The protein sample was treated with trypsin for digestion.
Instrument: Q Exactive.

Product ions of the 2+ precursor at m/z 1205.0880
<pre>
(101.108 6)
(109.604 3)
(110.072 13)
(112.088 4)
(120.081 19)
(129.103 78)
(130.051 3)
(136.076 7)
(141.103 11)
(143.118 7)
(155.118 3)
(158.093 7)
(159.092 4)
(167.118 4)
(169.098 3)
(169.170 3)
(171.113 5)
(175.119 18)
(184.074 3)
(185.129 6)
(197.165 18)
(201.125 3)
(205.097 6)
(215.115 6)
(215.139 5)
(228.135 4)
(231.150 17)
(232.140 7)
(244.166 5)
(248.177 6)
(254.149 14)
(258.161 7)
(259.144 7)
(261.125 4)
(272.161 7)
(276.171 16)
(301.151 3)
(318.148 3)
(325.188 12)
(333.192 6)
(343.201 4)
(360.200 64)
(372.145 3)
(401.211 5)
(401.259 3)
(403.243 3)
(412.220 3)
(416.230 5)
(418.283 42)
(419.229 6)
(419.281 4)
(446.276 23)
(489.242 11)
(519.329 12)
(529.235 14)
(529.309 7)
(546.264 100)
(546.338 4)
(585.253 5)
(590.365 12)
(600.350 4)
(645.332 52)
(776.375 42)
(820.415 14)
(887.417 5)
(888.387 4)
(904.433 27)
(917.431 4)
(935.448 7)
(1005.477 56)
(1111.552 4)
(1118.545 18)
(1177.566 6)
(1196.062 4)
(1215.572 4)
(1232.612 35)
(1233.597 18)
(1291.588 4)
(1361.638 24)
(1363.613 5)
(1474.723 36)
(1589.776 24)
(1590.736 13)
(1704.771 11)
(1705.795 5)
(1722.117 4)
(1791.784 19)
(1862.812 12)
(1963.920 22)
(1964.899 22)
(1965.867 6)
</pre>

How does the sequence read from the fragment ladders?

The neutral mass of the precursor (m/z 1205.0880, 2+) is 2408.161 Da.

y ions: C-terminus first, starting mass water plus a proton (19.018):
y1 175.119: +156.101 = R
y2 232.140: +57.021 = G
y 360.200: +128.060 = a mass that would fit Q, or A + G
y 489.242: +129.042 = E
y 546.264: +57.022 = G
y 645.332: +99.068 = V
y 776.375: +131.043 = M
y 904.433: +128.058 = Q
y 1005.477: +101.044 = T
y 1118.545: +113.068 = L/I
y 1361.638: +243.093 = a mass that would fit D + Q, or E + N, or G + W
y 1474.723: +113.085 = L/I
y 1704.771: +230.048 = a mass that would fit D + D
Taking the last y ion from MH+ leaves 704.40 = a stretch that the mass alone does not identify

b series, read from the N-terminus, starting from a proton (1.007):
b2 276.171: +275.164 = a mass that would fit F + K
b3 333.192: +57.021 = G
b4 446.276: +113.084 = L/I
b 820.415: +374.139 = a stretch that the mass alone does not identify
b 935.448: +115.033 = D
b 1177.566: +242.118 = a mass that would fit E + L/I, or K + N, or N + Q

Given the precursor mass, the b ion at 446.276 and the y ion at 1704.771 break bonds that are 259.13 apart: a mass that would fit K + M
Given the precursor mass, the b ion at 820.415 and the y ion at 1704.771 break bonds that are 115.01 apart: D
Given the precursor mass, the b ion at 1177.566 and the y ion at 1361.638 break bonds that are 129.03 apart: E
Given the precursor mass, the b ion at 1177.566 and the y ion at 1118.545 break bonds that are 114.06 apart: N

Putting the steps together: <gap 275.164>GL<gap 259.13>DDLENLTQMVGE<gap 128.060>GR. This is not a full sequence. Leu and Ile weigh the same, so both are written L.

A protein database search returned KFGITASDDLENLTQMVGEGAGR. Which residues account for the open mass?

275.164 = KF (calculated 275.163)
259.13 = TAS (calculated 259.117)
128.060 = GA (calculated 128.059)
Its calculated mass is 2408.164 Da, and the precursor gives 2408.161.

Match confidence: confident, 99%
Assignments: 175.12 y1 | 232.14 y2 | 360.20 y4 | 489.24 y5 | 546.26 y6 | 645.33 y7 | 776.38 y8 | 904.43 y9 | 1005.48 y10 | 1118.55 y11 | 1232.61 y12 | 1361.64 y13 | 1474.72 y14 | 1589.78 y15 | 1704.77 y16 | 1963.92 y19 | 276.17 b2 | 333.19 b3 | 446.28 b4 | 820.42 b8 | 935.45 b9 | 1177.57 b11 | 158.09 y1-NH3 | 215.12 y2-NH3 | 529.24 y6-NH3 | 887.42 y9-NH3 | 1215.57 y12-NH3 | 258.16 b2-H2O | 259.14 b2-NH3 | 529.31 b5-H2O | 600.35 b6-H2O | 917.43 b9-H2O | 101.11 a1 | 248.18 a2 | 418.28 a4 | 143.12 int(GI-CO) | 171.11 int(GI) | 205.10 int(FG) | 215.14 int(IT) | 228.14 int(NL) | 254.15 int(GIT-H2O) | 272.16 int(GIT) | 419.23 int(FGIT) | 112.09 imm(R-NH3) | 120.08 imm(F)